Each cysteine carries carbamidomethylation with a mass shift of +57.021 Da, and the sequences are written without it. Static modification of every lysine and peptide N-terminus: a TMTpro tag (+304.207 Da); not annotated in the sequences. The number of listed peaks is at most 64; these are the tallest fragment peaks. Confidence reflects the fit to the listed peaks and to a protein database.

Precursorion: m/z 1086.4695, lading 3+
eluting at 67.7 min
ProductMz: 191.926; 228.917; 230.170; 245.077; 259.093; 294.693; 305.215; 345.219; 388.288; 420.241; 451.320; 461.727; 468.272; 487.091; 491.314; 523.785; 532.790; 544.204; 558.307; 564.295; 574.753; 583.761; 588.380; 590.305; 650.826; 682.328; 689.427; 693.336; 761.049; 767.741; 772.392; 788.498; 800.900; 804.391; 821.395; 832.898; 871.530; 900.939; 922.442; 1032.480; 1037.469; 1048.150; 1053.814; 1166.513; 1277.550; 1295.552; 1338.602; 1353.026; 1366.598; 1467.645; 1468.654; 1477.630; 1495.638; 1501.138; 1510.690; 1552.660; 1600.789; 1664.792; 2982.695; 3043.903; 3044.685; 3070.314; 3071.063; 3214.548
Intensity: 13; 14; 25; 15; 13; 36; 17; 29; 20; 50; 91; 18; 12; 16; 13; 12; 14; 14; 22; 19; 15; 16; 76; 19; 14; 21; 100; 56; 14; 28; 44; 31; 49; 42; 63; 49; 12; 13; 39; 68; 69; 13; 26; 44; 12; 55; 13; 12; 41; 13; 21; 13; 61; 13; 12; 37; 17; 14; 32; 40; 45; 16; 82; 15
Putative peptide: DGSEQTDEEAEGPFS[+79.9663]DDEM[+15.9949]VTHK, almost certain
Modified residues: phosphorylation on S15 and oxidation on M19 | Error: -0.7 ppm | Share of listed intensity explained: 65% | Protein match: Receptor expression-enhancing protein 3 (Reep3, Q99KK1) | Residues: 195-217 | Protein's organism: Mus musculus | Precursor neutral mass: 3256.387 Da | Order not fixed by the main ion series: G2-S3, P13-D16
Matched peaks:
internal-DE: 245.077
internal-EE: 259.093
y2^2: 294.693
tag ion: 305.215
y3^2: 345.219
b1: 420.241
y1: 451.320
y5^2: 468.272
y6-H2O^2: 523.785
y6^2: 532.790
y7-CH4SO^2: 558.307
b3: 564.295
y2: 588.380
y7^2: 590.305
y9-H3PO4^2: 682.328
y3: 689.427
b4: 693.336
y4: 788.498
y11-H3PO4^2: 804.391
b5: 821.395
y12-H3PO4^2: 832.898
y5-CH4SO: 871.530
b6: 922.442
b7: 1037.469
precursor-H3PO4^3: 1053.814
b8: 1166.513
b9-H2O: 1277.550
b9: 1295.552
a10: 1338.602
b10: 1366.598
a11: 1467.645
a11 iso1: 1468.654
b11-H2O: 1477.630
b11: 1495.638
b12: 1552.660
y12-H3PO4: 1664.792

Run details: Sample from Mus musculus. The sample: material: whole brain; time: postnatal day 21; extract: phosphopeptide immunoaffinity enrichment. Cleaved with trypsin. The measurements used Orbitrap Fusion as the mass spectrometer and HCD for fragmentation.